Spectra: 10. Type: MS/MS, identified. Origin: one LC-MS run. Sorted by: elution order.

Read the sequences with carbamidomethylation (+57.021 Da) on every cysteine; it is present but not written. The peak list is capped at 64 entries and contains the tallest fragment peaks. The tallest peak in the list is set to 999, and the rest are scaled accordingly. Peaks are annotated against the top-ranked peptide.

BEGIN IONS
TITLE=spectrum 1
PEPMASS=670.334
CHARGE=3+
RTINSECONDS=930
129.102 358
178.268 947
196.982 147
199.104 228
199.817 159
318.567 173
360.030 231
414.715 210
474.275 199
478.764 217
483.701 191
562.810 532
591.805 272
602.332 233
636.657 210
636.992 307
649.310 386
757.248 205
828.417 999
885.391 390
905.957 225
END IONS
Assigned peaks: b2 (199.104), y7^2 (414.715), y4 (474.275), y8^2 (478.764), y10^2 (562.810), y5 (602.332), y17^3 (636.657), y17^3 13C (636.992), y7 (828.417), b8 (885.391), y16^2 (905.957)
Proposed sequence: TPQDAEKDPAKPEQVEAR
Probability: 0.90
Mods: none
Intensity explained: 55%
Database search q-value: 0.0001
From protein: Perilipin-3 (Plin3, Q9DBG5)
Residues whose order the peaks leave open: Q3-D8, P9-A10, P12-E13, V15-R18

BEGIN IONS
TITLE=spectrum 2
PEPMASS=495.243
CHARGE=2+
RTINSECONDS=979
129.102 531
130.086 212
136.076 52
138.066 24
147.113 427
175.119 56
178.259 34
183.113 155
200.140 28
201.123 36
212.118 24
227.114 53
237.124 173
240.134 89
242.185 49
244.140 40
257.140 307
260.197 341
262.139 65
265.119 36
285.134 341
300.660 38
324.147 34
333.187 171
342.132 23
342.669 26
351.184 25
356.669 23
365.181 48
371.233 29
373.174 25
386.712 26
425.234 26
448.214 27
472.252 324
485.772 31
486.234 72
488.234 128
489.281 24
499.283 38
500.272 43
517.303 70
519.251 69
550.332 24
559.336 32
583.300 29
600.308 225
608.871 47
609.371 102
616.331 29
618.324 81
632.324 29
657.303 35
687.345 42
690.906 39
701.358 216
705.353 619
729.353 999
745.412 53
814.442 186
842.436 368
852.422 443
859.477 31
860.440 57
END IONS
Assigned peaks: y1 (175.119), b4-H2O^2 (227.114), y2-H2O (244.140), a2 (257.140), b2 (285.134), y6-H2O^2 (300.660), y3 (333.187), internal SVAD (373.174), y4 (448.214), precursor-H2O^2 (486.234), y5 (519.251), y6-H2O (600.308), y6 (618.324), b6 (657.303), y7-H2O (687.345), y7 (705.353), y8 (852.422)
Proposed sequence: HFSVADASR
Probability: 0.99
Mods: none
Intensity explained: 33%
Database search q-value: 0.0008
Residues whose order the peaks leave open: A7-S8

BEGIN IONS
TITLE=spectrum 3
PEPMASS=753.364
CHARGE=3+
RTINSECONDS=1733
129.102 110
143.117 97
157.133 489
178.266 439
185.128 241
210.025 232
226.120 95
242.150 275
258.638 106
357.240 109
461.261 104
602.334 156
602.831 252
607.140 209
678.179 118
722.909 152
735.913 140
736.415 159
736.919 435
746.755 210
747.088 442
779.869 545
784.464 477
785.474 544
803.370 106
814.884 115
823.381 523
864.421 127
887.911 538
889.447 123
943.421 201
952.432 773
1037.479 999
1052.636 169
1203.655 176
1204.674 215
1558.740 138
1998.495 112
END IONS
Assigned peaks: y1-H2O (129.102), a2 (157.133), b2 (185.128), b3 (242.150), y13^2 (779.869), y14-NH3^2 (814.884), y14^2 (823.381), y15^2 (887.911), y7 (889.447), y16-H2O^2 (943.421), y16^2 (952.432), y18^2 (1037.479), y13 (1558.740)
Proposed sequence: ALGLEESPEEEGKAREQEEK
Probability: 0.90
Mods: none
Intensity explained: 49%
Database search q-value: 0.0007
From protein: Microtubule-associated protein 1A (Map1a, Q9QYR6)
Residues whose order the peaks leave open: A1-L2, P8-K13, A14-K20

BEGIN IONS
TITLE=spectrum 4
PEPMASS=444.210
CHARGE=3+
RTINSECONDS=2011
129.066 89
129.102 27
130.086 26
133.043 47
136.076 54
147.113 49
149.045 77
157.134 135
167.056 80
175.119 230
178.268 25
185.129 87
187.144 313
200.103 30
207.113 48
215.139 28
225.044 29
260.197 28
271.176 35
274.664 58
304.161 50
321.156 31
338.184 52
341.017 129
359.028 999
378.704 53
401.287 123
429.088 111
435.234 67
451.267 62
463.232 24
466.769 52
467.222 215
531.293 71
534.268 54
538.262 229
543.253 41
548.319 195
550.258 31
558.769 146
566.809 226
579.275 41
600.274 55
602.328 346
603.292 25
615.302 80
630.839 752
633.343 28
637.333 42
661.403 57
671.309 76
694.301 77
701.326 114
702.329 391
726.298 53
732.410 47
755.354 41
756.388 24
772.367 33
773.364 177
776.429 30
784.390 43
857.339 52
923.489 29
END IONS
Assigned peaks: C(cam) immonium (133.043), Y immonium (136.076), y1 (175.119), y2 (304.161), a4 (435.234), b4 (463.232), y3 (467.222), b5 (534.268), y4 (538.262), y5 (637.333), b6 (694.301)
Proposed sequence: DPHLACVAYER
Probability: 0.90
Mods: only the fixed ones
Intensity explained: 15%
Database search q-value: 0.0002
Residues whose order the peaks leave open: D1-L4
Probable second peptide in the scan: AGAAERDLPLYR (3+, m/z 444.57): b2 (129.066), b3 (200.103), y2 (338.184), y3 (451.267), y4 (548.319), y5 (661.403), b7 (671.309), y6 (776.429)

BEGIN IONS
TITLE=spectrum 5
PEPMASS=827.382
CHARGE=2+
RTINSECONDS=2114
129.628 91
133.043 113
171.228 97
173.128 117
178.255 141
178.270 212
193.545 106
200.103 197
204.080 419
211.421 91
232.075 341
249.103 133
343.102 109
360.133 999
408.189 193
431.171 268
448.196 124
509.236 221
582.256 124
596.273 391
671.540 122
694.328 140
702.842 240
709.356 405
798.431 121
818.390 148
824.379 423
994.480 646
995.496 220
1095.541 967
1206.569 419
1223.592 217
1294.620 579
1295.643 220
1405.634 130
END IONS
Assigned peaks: a1 (133.043), internal AQ (200.103), a2 (204.080), b2 (232.075), b3-NH3 (343.102), b3 (360.133), y3 (408.189), b4 (431.171), y4 (509.236), y5 (596.273), y13-H2O^2 (702.842), y6 (709.356), precursor-H2O^2 (818.390), y7 (824.379), y9 (994.480), y10 (1095.541), y11-NH3 (1206.569), y11 (1223.592), y12 (1294.620)
Proposed sequence: CAQAQTGIDLSTCTK
Probability: 0.99
Mods: only the fixed ones
Intensity explained: 77%
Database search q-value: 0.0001
From protein: Cell cycle and apoptosis regulator protein 2 (Ccar2, Q8VDP4)
Residues whose order the peaks leave open: C1-A2, G7-I8, C13-K15

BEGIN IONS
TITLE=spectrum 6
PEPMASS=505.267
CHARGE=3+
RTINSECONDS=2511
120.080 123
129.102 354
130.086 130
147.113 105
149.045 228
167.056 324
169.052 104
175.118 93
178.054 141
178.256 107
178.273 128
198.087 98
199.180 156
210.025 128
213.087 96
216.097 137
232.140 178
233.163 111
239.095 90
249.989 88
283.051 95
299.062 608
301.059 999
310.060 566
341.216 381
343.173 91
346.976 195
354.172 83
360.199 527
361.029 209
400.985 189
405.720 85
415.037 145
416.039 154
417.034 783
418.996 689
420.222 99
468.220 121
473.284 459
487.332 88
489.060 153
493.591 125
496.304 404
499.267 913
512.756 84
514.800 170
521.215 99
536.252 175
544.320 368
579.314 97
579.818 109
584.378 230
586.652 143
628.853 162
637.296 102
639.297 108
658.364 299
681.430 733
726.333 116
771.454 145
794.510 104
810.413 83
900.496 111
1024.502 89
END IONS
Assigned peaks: y1 (175.118), y2 (232.140), y3-NH3 (343.173), y3 (360.199), y4 (473.284), precursor-H2O^3 (499.267), b9-NH3^2 (512.756), y9^2 (514.800), y5 (544.320), y10^2 (579.314), y10^2 13C (579.818), y11^2 (628.853), y6 (658.364), b6-NH3 (726.333), y7 (771.454), y8 (900.496), b9-NH3 (1024.502)
Proposed sequence: QEVEKELNALQGR
Probability: 0.90
Mods: none
Intensity explained: 27%
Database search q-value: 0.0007
Residues whose order the peaks leave open: Q1-E2

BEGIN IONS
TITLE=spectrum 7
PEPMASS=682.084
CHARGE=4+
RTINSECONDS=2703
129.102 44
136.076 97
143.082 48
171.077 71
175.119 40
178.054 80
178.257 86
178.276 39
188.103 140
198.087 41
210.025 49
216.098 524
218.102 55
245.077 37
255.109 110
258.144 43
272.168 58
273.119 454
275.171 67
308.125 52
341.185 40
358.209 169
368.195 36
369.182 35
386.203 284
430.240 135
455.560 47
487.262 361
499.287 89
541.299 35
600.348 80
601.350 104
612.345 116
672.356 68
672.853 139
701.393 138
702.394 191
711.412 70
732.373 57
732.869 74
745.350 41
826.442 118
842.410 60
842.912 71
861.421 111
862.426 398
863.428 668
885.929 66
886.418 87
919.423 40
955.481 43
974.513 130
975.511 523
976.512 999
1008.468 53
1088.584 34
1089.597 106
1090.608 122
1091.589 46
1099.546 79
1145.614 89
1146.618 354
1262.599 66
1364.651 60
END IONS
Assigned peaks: y1-H2O (129.102), Y immonium (136.076), y2-NH3 (258.144), y2 (275.171), y12^3 (455.560), b6 (612.345), b7 (711.412), y13^2 (732.373), y13^2 13C (732.869), b8 (826.442), y15^2 (842.410), y15^2 13C (842.912), y16^2 (885.929), y8 (919.423), b9 (955.481), b11 (1099.546), b12 (1262.599), y12 (1364.651)
Proposed sequence: AGRVDLVDESGYVPGYKHAGTYDQK
Probability: 0.90
Mods: none
Intensity explained: 14%
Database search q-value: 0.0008
From protein: Tubulin polymerization-promoting protein (Tppp, Q7TQD2)
Residues whose order the peaks leave open: A1-L6, P14-K17, H18-D23, Q24-K25

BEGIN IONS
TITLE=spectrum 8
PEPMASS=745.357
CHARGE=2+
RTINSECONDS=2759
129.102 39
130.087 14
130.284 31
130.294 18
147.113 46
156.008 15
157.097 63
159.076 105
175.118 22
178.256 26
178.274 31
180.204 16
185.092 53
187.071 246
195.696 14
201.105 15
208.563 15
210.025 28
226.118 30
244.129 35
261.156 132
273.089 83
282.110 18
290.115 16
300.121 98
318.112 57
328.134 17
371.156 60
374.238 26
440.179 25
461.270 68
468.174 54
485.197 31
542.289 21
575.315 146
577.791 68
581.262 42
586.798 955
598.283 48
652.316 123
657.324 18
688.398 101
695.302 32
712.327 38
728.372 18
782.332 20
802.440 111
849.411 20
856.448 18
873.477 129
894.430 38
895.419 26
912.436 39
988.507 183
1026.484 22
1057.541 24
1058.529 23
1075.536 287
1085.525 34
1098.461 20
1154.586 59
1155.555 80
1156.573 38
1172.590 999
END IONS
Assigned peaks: y1-H2O (129.102), y1-NH3 (130.087), y1 (147.113), internal PS-CO (157.097), a2 (159.076), internal PS (185.092), b2 (187.071), y2-NH3 (244.129), y2 (261.156), internal PSD-H2O (282.110), a3 (290.115), internal PSD (300.121), b3 (318.112), internal PSDA (371.156), y3 (374.238), y4 (461.270), internal PSDAN (485.197), y5 (575.315), y11-H2O^2 (577.791), y11^2 (586.798), internal PSDANL (598.283), y12^2 (652.316), y6 (688.398), y7 (802.440), y8-NH3 (856.448), y8 (873.477), y9 (988.507), y10 (1075.536), b11-H2O (1098.461), y11-H2O (1154.586), y11-NH3 (1155.555), y11 (1172.590)
Proposed sequence: DAMPSDANLNSINK
Probability: 0.90
Mods: none
Intensity explained: 83%
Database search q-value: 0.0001
From protein: Protein phosphatase 3 catalytic subunit alpha (Ppp3ca, P63328)
Residues whose order the peaks leave open: D1-A2

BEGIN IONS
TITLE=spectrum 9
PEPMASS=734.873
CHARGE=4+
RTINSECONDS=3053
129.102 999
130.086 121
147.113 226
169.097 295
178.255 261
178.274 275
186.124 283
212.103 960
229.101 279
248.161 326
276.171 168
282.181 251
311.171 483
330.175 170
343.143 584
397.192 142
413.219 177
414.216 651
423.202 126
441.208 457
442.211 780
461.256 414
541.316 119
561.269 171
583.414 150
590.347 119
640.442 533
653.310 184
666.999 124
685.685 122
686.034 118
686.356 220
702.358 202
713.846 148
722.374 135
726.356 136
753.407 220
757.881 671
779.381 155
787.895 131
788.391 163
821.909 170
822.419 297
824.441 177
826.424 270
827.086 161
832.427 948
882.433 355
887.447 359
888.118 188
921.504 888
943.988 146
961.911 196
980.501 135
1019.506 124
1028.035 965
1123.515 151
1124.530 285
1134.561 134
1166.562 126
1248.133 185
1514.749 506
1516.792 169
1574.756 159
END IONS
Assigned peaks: y1-H2O (129.102), y1-NH3 (130.086), y1 (147.113), internal PA (169.097), internal PN (212.103), b2 (229.101), y2 (248.161), internal PAI (282.181), internal PNV (311.171), b3 (343.143), internal PAIM (413.219), a4 (414.216), internal PNTQ (441.208), b4 (442.211), y8^2 (461.256), internal PAIMK (541.316), internal PAYTQ (561.269), y5 (590.347), b6 (653.310), y18^3 (685.685), y6 (753.407), y13^2 (757.881), y22^3 (832.427), y15^2 (887.447), y8 (921.504), y16^2 (943.988), y18^2 (1028.035), y22^2 (1248.133), y13 (1514.749)
Proposed sequence: MPNVPNTQPAIMKPTEEHPAYTQITK
Probability: 0.99
Mods: none
Intensity explained: 65%
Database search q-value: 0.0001
From protein: Secretory carrier-associated membrane protein 1 (Scamp1, Q8K021)
Residues whose order the peaks leave open: M1-P2, P5-N6, T7-Q8, P9-A10, M12-K13, P14-H18, P19-A20, T22-I24

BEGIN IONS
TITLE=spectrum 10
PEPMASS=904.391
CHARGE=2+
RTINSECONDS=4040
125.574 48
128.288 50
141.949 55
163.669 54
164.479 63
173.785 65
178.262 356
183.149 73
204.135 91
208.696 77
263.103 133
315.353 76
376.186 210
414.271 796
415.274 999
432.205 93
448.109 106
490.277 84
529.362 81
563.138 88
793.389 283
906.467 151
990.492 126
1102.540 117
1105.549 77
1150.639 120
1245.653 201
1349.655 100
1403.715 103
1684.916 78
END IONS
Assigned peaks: b4 (448.109), b5 (563.138), y7 (793.389), y8 (906.467), y11 (1245.653)
Proposed sequence: CGDDDPLELPEGTSFR
Probability: 0.90
Mods: only the fixed ones
Intensity explained: 17%
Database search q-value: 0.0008
From protein: Purine-rich element-binding protein gamma (Purg, Q8R4E6)
Residues whose order the peaks leave open: C1-D4, P6-E8, P10-R16

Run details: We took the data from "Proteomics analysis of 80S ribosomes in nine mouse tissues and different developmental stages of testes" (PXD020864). organism=Mus musculus. Sample conditions: material: brain; time: adult; extract: 80S ribosome (monosome) proteins. Peptides were generated by digestion with trypsin. The instrument in this experiment was Orbitrap Fusion Lumos; ions were fragmented by HCD.